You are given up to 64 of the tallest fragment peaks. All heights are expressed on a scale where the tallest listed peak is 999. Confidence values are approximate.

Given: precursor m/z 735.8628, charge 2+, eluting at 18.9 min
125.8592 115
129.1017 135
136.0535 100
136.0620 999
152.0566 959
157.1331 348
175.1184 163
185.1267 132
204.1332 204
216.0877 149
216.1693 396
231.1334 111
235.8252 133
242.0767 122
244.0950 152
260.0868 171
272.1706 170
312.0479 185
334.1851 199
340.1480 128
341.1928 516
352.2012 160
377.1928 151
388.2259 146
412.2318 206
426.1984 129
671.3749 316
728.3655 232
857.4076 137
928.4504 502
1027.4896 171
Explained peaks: y2 (204.1332); y3 (341.1928); y4 (412.2318); y7 (728.3655); y8 (857.4076); y9 (928.4504); b2 (185.1267); y1-18 (129.1017); b5-18 (426.1984); a2 (157.1331); internal-DGS-18 (242.0767); internal-DGS (260.0868)
Peptide: LADGSVAESTQAHGK (0.99)
PTMs: none; Theoretical neutral mass: 1469.7110 Da; Precursor mass error: +0.0 ppm; From protein: Peptidyl-prolyl cis-trans isomerase (fkpB, B4F2T7); Residues: 19-33

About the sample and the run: Species listed for the study: Candida albicans and Proteus mirabilis HI4320. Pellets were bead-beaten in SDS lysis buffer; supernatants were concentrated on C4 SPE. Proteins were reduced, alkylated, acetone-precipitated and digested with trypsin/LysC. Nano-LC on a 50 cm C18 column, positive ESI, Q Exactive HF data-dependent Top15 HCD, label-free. Sample details: strain: HI4320; medium: KBM cell culture medium; treatment: none (unconditioned medium); time: 5 h. Digestion was done with trypsin. The instrument used was Q Exactive HF.